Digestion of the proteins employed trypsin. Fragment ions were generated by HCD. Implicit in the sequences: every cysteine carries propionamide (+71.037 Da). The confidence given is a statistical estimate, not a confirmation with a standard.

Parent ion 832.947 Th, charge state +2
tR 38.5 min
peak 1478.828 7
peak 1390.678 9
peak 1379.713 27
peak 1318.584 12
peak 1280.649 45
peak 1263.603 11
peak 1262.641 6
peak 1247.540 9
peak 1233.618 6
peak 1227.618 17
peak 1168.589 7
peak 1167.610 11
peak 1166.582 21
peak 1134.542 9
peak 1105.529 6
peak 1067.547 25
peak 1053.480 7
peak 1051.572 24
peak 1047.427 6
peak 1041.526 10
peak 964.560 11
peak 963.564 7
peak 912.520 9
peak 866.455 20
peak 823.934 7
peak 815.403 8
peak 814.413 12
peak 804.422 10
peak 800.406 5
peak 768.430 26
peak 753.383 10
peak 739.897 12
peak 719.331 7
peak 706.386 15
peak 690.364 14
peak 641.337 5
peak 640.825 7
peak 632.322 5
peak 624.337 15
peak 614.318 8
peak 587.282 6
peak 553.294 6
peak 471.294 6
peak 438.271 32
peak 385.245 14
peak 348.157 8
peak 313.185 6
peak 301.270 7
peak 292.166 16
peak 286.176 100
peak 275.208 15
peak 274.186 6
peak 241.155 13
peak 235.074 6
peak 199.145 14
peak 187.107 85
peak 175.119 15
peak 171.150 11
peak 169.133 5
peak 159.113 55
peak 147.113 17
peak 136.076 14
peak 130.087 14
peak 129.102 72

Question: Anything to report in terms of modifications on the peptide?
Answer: The answer is no.

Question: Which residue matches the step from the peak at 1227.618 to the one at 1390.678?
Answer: Spacing 163.060 -> tyrosine (Y), residue mass 163.063.

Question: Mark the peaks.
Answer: b3 286.18 | b2 187.11 | y1-H2O 129.10 | a2 159.11 | y11 1280.65 | y3 438.27 | y12 1379.71 | y9 1051.57 | y7 866.46 | y1 147.11 | b12 1227.62 | YK internal 292.17 | y5 624.34 | y2 275.21 | y1-NH3 130.09 | y12++ 690.36 | Imm-Y 136.08 | VV internal 199.15 | b4 385.25 | y13++ 739.90 | y11-NH3 1263.60 | VV-CO internal 171.15 | y6 753.38 | b9 912.52 | b13 1390.68 | b6 614.32 | y11++ 640.83 | p-H2O++ 823.93 | y4 553.29 | y11-H2O 1262.64 | VVN internal 313.19 | y11-NH3++ 632.32

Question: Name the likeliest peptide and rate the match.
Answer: SVVVNDGKLEADYKK
Match probability: 99%

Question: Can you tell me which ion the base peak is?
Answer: The ion at m/z 286.176 is b3, corresponding to the first 3 residues (SVV), charge 1+.